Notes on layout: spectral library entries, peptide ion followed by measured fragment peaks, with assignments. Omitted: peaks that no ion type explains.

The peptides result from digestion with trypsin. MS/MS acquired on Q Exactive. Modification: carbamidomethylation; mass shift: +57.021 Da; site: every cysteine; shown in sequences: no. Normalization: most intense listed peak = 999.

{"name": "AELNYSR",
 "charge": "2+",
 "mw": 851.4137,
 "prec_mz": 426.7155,
 "masses": [60.045, 84.045, 86.097, 87.056, 102.056, 112.087, 136.076, 158.093, 173.093, 175.119, 201.087, 228.134, 245.124, 262.151, 408.189, 522.232, 539.258, 635.318, 652.342, 763.376, 781.387],
 "heights": [39, 117, 801, 54, 287, 31, 132, 60, 660, 243, 478, 118, 62, 132, 47, 213, 666, 39, 999, 43, 28],
 "label": ["Imm-S", "Imm-E-H2O", "Imm-L/I", "Imm-N", "Imm-E", "Imm-R-NH3", "Imm-Y", "y(1)-NH3", "a(2)", "y(1)", "b(2)", "internal LN", "y(2)-NH3", "y(2)", "y(3)-NH3", "y(4)-NH3", "y(4)", "y(5)-NH3", "y(5)", "y(6)-H2O", "y(6)"]}
Est. probability: 0.99

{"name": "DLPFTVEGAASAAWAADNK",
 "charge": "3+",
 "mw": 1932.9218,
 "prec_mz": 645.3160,
 "masses": [102.056, 115.087, 120.081, 129.102, 130.086, 141.066, 143.082, 147.113, 159.077, 159.092, 201.123, 217.133, 229.119, 244.128, 245.129, 258.124, 261.157, 328.165, 344.158, 346.176, 376.183, 445.243, 447.220, 518.259, 574.286, 704.333, 775.377, 933.443],
 "heights": [51, 73, 740, 432, 51, 55, 57, 142, 122, 728, 999, 236, 84, 67, 296, 139, 563, 349, 71, 152, 223, 54, 321, 498, 120, 349, 143, 69],
 "label": ["Imm-E", "internal AA-CO", "Imm-F", "y(1)-H2O", "y(1)-NH3", "internal AS-H2O", "internal AA", "y(1)", "internal AS", "Imm-W", "a(2)", "internal PF-CO", "b(2)", "y(2)-NH3", "internal PF", "internal AW", "y(2)", "internal PFT-H2O", "y(6)-NH3++", "internal PFT", "y(3)", "internal PFTV", "y(4)", "y(5)", "b(5)", "y(6)", "y(7)", "y(9)"]}
Est. probability: 0.99